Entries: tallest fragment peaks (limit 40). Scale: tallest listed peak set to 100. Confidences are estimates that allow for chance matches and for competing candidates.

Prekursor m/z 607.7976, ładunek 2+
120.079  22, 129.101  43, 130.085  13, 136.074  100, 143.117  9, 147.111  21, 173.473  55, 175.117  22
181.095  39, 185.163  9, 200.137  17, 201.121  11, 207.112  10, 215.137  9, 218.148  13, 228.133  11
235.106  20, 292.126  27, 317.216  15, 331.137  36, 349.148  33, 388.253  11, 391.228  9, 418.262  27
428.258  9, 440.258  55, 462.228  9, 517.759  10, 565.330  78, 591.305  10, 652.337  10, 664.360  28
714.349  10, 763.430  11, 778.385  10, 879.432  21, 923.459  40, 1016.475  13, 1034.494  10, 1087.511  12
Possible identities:
1. YQC[Carbamidomethyl]VFEGIAK (very strong)
Share of listed intensity explained: 41%; Backbone bonds with an ion: 6 of 9; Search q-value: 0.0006; Observed mass: 1213.581 Da; Residues whose order the peaks leave open: Y1-Q2, F5-E6, G7-I8
Marked peaks:
imm. F: 120.08
y1-H2O: 129.10
y1-NH3: 130.09
imm. Y: 136.07
y1: 147.11
y2-H2O: 200.14
y2-NH3: 201.12
y2: 218.15
b2: 292.13
y4: 388.25
y8^2: 462.23
y6: 664.36
y7: 763.43
y8: 923.46
y9-NH3: 1034.49

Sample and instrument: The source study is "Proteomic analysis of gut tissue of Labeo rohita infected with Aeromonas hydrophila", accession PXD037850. The sample was sourced from Labeo rohita. Experimental condition: material: intestine tissue; treatment: vehicle (PBS injection); time: 48 hours post infection. Cleaved with trypsin. Spectra were acquired by HCD fragmentation; the instrument was Orbitrap Fusion.